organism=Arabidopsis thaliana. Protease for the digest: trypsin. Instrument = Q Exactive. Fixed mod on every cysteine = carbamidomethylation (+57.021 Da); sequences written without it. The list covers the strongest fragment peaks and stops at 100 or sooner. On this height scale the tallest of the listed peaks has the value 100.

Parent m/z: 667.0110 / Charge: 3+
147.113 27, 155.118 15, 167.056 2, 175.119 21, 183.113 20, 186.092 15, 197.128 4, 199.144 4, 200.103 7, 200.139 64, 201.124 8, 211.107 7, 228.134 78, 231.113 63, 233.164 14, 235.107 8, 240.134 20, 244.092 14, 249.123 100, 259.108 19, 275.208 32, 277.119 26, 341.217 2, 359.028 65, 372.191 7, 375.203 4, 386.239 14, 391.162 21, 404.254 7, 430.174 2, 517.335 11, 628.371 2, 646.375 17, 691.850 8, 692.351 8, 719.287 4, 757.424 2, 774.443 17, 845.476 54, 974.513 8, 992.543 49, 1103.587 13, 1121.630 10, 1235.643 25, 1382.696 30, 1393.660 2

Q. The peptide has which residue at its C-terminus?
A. It is lysine (K).

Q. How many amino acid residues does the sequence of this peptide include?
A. A total of 16 residues.

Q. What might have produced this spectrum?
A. EFINIFDQFAQELEKK
Confidence in the match: near certain
Also possible: none in contention

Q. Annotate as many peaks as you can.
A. 147.113 is y1 | 200.103 is int AQ | 200.139 is int IN-CO | 228.134 is int IN | 244.092 is int DQ | 249.123 is a2 | 259.108 is b2-H2O | 275.208 is y2 | 277.119 is b2 | 341.217 is int INI | 372.191 is b3-H2O | 375.203 is int FIN | 386.239 is y3-H2O | 391.162 is int FDQ | 404.254 is y3 | 517.335 is y4 | 628.371 is y5-H2O | 646.375 is y5 | 691.850 is y11 2+ | 692.351 is y11 2+ M+1 | 774.443 is y6 | 845.476 is y7 | 992.543 is y8 | 1382.696 is y11

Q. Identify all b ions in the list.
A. b2.

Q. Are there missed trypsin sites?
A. The missed-cleavage count is 1, with no cut after K15.

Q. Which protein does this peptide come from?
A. GMP synthase [glutamine-hydrolyzing] (At1g63660, Q9CAD1), residues 314 to 329 (not unique: other genes encoding it, 3).

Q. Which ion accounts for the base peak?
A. The peak at m/z 249.123 is assigned to a2, which represents the first 2 residues (EF), charge 1+, minus CO.